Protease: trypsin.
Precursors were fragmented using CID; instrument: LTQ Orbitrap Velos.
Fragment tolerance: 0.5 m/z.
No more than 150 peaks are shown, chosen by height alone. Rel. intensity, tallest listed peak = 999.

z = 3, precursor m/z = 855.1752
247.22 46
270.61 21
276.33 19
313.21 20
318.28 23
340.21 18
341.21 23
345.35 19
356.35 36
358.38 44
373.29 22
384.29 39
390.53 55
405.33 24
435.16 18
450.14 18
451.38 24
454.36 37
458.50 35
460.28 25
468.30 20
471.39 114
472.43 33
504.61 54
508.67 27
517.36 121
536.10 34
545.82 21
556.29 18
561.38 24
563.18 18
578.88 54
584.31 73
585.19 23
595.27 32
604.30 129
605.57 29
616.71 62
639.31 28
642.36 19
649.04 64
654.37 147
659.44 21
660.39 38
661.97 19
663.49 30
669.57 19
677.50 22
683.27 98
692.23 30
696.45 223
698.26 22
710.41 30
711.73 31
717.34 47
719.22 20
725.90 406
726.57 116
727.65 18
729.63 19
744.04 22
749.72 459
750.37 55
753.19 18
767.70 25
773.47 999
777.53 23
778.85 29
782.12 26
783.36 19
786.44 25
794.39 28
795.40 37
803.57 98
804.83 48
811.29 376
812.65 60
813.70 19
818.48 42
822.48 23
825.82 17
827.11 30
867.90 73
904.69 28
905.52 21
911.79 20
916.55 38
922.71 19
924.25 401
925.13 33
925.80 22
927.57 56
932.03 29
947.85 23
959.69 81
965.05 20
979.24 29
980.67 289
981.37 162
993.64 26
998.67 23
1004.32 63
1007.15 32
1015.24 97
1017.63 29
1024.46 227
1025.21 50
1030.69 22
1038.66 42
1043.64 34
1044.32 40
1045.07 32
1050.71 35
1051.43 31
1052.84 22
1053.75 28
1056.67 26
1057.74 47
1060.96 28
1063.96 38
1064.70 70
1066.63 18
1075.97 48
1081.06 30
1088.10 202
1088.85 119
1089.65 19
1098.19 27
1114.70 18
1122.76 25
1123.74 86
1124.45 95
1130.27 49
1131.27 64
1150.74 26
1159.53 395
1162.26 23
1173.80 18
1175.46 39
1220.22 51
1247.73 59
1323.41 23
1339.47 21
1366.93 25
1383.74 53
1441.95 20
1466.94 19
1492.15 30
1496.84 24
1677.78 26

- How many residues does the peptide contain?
  19 residues.

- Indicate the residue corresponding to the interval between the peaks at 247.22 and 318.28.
  The gap comes to 71.06. The residue that fits is alanine (A), residue mass 71.04.

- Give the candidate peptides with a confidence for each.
  1. [+304.2054]-QAVITK[+304.2054]ELIEIISGAAALD, 98%

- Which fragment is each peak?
  b11++ = 924.25, b17++ = 1159.53, b12++ = 980.67, b13++ = 1024.46, b15++ = 1088.10, y16++ = 981.37, y7 = 604.30, y6 = 517.36, y10-H2O++ = 471.39, b13-H2O++ = 1015.24, b16++ = 1123.74, y10 = 959.69, y8 = 717.34, y2 = 247.22, b8 = 1492.15, y5 = 460.28, a1 = 405.33, y3 = 318.28, y17++ = 1030.69

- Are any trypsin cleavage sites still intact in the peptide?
  Yes; the enzyme missed 1, after K6.